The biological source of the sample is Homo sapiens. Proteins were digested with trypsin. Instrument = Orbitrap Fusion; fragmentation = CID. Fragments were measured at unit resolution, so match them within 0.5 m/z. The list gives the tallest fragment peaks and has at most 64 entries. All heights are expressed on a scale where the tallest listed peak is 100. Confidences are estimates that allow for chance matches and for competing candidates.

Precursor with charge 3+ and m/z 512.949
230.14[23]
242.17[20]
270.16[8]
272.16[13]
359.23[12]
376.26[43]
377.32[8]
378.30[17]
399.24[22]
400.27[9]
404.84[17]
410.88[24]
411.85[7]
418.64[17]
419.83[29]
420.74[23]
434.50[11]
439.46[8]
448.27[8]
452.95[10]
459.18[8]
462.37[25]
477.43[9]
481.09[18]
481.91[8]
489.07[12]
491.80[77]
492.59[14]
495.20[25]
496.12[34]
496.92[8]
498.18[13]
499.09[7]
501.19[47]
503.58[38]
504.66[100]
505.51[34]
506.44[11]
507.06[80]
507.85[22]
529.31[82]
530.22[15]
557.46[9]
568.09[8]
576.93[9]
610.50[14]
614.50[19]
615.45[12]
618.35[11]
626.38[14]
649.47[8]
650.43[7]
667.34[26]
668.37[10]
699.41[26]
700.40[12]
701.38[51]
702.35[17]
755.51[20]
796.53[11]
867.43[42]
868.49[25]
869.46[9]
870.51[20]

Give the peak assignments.
272.16 y2 | 614.50 y5 | 701.38 y6 | 419.83 y7^2+ | 448.27 y8^2+ | 504.66 y9^2+ | 529.31 b3 | 699.41 b5 | 462.37 b7^2+ | 576.93 b9^2+ | 439.46 y8-H2O^2+ | 501.19 a3 | 507.06 prec-H2O^3+ | 530.22 b3 isotope | 700.40 b5 isotope | 702.35 y6 isotope

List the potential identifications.
[TMT6plex]-SPDLGHSTQIPR
Match probability: 0.99